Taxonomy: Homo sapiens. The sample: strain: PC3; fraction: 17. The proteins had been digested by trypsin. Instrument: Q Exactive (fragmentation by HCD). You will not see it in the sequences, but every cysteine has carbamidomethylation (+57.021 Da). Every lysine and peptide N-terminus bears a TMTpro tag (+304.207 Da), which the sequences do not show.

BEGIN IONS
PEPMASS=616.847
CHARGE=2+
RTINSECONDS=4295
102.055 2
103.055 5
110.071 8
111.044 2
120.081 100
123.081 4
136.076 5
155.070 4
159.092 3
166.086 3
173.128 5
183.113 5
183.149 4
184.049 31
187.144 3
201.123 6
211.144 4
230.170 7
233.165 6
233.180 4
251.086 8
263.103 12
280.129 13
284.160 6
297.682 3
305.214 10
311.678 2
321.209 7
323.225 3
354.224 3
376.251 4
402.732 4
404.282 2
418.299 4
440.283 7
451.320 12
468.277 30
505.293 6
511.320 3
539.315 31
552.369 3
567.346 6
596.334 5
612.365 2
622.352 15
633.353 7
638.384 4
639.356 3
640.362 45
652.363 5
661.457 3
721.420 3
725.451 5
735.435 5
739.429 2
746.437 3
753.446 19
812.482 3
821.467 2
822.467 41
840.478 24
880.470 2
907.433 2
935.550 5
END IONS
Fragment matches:
- y(2), 280.129
- b(1), 468.277
- b(2), 539.315
- b(3), 640.362
- b(4), 753.446
- b(5), 840.478
- y(2)-NH3, 263.103
- b(3)-H2O, 622.352
- b(4)-H2O, 735.435
- b(5)-H2O, 822.467
- b(6)-H2O, 935.550
- a(1), 440.283
- a(2), 511.320
- a(3), 612.365
- a(4), 725.451
- a(5), 812.482
- internal-LS-CO, 173.128
- internal-LS-H2O, 183.113
- internal-LS, 201.123
- imm(F), 120.081
- imm(Y), 136.076
- tag ion, 305.214
Peptide candidates:
* YATLSLFN (near certain)
Modifications: only the fixed ones | Calculated mass: 1231.6773 Da | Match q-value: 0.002 | Species: Homo sapiens | Measured neutral mass: 1231.679 Da | Specificity: one end was not made by the enzyme